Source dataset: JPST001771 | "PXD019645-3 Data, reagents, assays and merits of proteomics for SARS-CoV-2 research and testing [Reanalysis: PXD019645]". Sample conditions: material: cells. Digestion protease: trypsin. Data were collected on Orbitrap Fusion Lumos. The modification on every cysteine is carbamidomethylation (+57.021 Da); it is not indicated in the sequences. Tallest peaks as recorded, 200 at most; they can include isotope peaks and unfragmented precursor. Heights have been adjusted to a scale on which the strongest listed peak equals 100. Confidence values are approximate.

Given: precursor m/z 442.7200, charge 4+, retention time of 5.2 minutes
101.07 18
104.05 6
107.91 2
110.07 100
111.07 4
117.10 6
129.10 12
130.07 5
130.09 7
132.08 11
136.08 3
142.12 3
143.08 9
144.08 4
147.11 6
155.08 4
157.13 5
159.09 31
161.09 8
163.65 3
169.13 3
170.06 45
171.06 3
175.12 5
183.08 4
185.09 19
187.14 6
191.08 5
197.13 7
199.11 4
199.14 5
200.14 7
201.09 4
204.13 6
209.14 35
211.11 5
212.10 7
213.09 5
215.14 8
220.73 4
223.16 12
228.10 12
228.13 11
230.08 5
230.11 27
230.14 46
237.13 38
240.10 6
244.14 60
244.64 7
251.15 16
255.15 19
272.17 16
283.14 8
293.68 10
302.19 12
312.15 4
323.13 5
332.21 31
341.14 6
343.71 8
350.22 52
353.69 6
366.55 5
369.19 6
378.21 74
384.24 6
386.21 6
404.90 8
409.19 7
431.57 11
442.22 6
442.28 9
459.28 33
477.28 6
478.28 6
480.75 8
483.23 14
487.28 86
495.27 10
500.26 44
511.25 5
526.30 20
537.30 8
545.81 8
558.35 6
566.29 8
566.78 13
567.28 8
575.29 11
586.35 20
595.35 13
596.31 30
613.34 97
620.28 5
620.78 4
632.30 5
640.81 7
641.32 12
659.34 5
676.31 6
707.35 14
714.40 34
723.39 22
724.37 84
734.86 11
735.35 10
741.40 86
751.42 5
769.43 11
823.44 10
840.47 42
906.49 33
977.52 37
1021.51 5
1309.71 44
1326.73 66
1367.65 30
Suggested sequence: WLTSMQDHSRPPQGK
Chance of being right: 99%
Also possible: none in contention
Error: -0.8 ppm
Backbone bonds with an ion: 11 of 14
Neutral mass: 1766.851 Da
Peaks accounted for: 101.07: imm. Q | 104.05: imm. M | 110.07: imm. H | 111.07: imm. H+i | 129.10: y1-H2O | 130.09: y1-NH3 | 147.11: y1 | 159.09: imm. W | 204.13: y2 | 228.13: y6^3 | 272.17: a2 | 511.25: y9^2 | 526.30: y5 | 566.29: y10-H2O^2 | 566.78: y10-NH3^2 | 575.29: y10^2 | 632.30: y11-NH3^2 | 640.81: y11^2 | 734.86: y13^2 | 751.42: y7-H2O | 769.43: y7 | 906.49: y8 | 1021.51: y9 | 1367.65: y12